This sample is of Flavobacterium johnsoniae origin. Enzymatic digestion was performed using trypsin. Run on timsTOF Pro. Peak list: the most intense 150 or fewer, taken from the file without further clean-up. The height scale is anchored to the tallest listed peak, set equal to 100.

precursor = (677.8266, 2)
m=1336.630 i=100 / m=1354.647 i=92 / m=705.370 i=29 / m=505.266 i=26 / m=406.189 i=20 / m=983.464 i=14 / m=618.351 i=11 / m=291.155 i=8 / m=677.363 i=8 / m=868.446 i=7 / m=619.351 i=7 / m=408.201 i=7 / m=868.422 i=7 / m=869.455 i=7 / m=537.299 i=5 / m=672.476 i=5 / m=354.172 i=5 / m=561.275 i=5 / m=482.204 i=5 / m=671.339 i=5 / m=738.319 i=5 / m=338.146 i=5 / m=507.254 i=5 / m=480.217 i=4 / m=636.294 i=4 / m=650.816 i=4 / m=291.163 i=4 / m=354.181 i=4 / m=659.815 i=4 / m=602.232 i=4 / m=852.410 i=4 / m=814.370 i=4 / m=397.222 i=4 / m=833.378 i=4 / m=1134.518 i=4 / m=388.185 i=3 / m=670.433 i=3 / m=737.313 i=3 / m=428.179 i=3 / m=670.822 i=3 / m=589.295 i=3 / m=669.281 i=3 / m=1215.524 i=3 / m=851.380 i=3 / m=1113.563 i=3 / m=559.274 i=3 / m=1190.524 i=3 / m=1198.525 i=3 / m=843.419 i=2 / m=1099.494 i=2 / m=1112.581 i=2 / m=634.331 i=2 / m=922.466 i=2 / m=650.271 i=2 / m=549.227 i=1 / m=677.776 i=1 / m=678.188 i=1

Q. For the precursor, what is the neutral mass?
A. (m/z − 1.00728) × 2 = 1353.639 Da.

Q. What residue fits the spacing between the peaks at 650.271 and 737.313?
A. For a gap of 87.042, the match is serine (S), with residue mass 87.032.

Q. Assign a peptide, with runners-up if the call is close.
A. ENKDYSIVDGSK
Probability correct: 0.99

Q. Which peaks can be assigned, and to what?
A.
* 291.163 = y3+
* 406.189 = y4+
* 505.266 = y5+
* 618.351 = y6+
* 705.370 = y7+
* 868.446 = y8+
* 983.464 = y9+
* 650.271 = b5+
* 737.313 = b6+
* 388.185 = y4-H2O+
* 354.181 = b3-H2O+
* 833.378 = b7-NH3+
* 1190.524 = b11-H2O+
* 1354.647 = precursor+
* 619.351 = y6+ M+1
* 869.455 = y8+ M+1

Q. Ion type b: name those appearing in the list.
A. b5 and b6.